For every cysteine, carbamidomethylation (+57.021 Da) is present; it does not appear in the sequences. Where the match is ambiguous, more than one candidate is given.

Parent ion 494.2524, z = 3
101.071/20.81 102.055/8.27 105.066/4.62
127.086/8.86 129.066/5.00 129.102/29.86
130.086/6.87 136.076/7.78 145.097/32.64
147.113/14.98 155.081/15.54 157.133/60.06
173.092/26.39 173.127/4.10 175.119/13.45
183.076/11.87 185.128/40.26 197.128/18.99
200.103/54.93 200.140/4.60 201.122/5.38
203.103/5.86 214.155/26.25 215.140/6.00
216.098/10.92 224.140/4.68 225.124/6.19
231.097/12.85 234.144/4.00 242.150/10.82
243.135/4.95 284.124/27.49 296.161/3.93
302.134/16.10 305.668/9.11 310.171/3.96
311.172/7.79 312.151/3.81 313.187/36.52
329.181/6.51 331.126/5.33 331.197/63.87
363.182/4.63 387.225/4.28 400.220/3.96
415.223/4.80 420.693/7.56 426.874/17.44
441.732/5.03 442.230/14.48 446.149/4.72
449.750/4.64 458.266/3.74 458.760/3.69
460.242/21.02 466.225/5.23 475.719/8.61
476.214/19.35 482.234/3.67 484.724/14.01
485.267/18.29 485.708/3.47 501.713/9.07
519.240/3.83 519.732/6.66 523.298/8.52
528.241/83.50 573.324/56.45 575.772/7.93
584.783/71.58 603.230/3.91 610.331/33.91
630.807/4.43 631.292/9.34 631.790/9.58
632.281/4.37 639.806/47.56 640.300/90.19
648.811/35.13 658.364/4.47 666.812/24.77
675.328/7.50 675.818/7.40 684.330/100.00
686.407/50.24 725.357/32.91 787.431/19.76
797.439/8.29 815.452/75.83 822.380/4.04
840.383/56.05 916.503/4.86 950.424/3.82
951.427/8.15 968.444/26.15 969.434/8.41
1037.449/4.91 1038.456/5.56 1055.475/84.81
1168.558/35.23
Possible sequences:
* IAQLSQDDSGRYK [99%]
Elemental formula: C62H101N19O23
Calculated mass: 1479.7318 Da
Error: +2.4 ppm
Fragment annotation: y12 2+ (684.330); y11-NH3 2+ (640.300); y9 (1055.475); y9 2+ (528.241); y10 2+ (584.783); a2 (157.133); y7 (840.383); int(AQ) (200.103); y11-H2O 2+ (639.806); b2 (185.128); b3 (313.187); y10 (1168.558); y11 2+ (648.811); y5 (610.331); y6 (725.357); y1-H2O (129.102); int(QL-CO) (214.155); y8 (968.444); imm. Q (101.071); y8-NH3 2+ (476.214); y1 (147.113); y8 2+ (484.724); int(SQ) (216.098); int(QL) (242.150); y5 2+ (305.668); y8-H2O 2+ (475.719); y4 (523.298); y10-H2O 2+ (575.772); int(QLS-H2O) (311.172); imm. Y (136.076); y7 2+ (420.693); y12-H2O 2+ (675.328); y12-NH3 2+ (675.818); y1-NH3 (130.086); y9-NH3 2+ (519.732); int(QLS) (329.181); y9-NH3 (1038.456); int(LS) (201.122); int(SQD) (331.126); int(SQDD) (446.149); y6 2+ (363.182); int(LS-CO) (173.127); y7-H2O (822.380); int(AQLS) (400.220); b3-NH3 (296.161); y9-H2O 2+ (519.240); y8-H2O (950.424)

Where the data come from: Taxonomy: Homo sapiens. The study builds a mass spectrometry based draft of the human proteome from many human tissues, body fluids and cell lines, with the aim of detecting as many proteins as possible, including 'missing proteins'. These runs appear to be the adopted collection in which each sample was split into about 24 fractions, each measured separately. For these spectra the fragmentation method was HCD.